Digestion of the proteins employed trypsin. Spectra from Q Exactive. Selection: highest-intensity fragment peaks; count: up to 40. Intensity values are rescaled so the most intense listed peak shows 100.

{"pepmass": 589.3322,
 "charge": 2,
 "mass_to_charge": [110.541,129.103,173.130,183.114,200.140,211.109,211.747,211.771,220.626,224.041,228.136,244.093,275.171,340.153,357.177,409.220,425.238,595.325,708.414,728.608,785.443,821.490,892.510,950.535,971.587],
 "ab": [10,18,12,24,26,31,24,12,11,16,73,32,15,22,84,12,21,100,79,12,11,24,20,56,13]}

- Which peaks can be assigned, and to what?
  y3 +FSR: 409.22
y5 +SV: 595.33
y6 +L: 708.41
y7 +L: 821.49
y8 +E: 950.54
b2 +LN: 228.14
b3 +E: 357.18
b2-NH3: 211.11
b3-NH3: 340.15
a2: 200.14
int. NE: 244.09

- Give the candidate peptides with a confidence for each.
  - LNELLSVFSR	very strong

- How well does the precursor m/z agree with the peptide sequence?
  The mass error is -0.4 ppm, as the calculated m/z is 589.3324.

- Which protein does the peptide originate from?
  Pyrroline-5-carboxylate reductase 3 (proG, Q00777), residues 145 to 154.